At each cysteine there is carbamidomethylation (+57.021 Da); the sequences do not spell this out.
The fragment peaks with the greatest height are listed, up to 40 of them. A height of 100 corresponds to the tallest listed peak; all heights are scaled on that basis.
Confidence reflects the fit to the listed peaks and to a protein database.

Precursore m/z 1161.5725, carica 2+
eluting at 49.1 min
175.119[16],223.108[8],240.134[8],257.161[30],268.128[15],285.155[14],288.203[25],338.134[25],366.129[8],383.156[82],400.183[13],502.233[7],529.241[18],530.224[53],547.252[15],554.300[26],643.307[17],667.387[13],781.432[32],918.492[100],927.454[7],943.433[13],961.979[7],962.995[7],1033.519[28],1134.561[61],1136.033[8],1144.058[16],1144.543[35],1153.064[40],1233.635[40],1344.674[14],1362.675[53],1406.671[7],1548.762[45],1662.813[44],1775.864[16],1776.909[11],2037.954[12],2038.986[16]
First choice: no confident match
Observed mass: 2321.130 Da

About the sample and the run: Species sampled: Homo sapiens. The sample: strain: HEK293T; material: cells; treatment: paclitaxel (mitotic arrest); time: mitosis; medium: DMEM with 10% fetal bovine serum; extract: anti-FLAG immunoprecipitation, in-gel digest. The digestion used trypsin. Fragmentation: HCD; instrument: Q Exactive HF.